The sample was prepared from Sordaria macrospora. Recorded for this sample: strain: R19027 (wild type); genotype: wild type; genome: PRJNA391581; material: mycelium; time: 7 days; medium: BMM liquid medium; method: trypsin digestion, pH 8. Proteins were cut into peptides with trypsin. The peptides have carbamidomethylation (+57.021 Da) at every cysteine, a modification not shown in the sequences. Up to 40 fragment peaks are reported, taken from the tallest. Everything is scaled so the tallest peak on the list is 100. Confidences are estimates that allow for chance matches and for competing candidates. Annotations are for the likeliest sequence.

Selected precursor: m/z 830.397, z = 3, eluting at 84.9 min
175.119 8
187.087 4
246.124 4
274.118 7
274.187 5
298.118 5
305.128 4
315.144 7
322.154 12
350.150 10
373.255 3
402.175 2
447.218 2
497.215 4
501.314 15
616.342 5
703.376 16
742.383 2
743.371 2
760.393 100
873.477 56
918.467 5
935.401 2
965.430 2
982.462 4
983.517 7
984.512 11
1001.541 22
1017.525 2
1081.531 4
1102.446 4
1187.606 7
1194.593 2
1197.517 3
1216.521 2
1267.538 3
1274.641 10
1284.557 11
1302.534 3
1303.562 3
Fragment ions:
175.119 y1+
246.124 SW-CO internal
274.118 SW internal
274.187 y2+
315.144 WQ internal
322.154 a2+
350.150 b2+
373.255 y3+
402.175 SWQ internal
497.215 b3+
501.314 y4+
616.342 y5+
703.376 y6+
742.383 y7-H2O+
743.371 y7-NH3+
760.393 y7+
873.477 y8+
983.517 y9-H2O+
984.512 y9-NH3+
1001.541 y9+
1102.446 b10+
1187.606 y10+
1197.517 b11-H2O+
1274.641 y11+
1284.557 b12-H2O+
Best hit: WYFTTGSDSGLSWQIGSDQVVR
Estimated confidence: 0.99
Molecular formula: C112H161N29O36
Theoretical neutral mass: 2488.1659 Da
Explained intensity: 88%
Species: Sordaria macrospora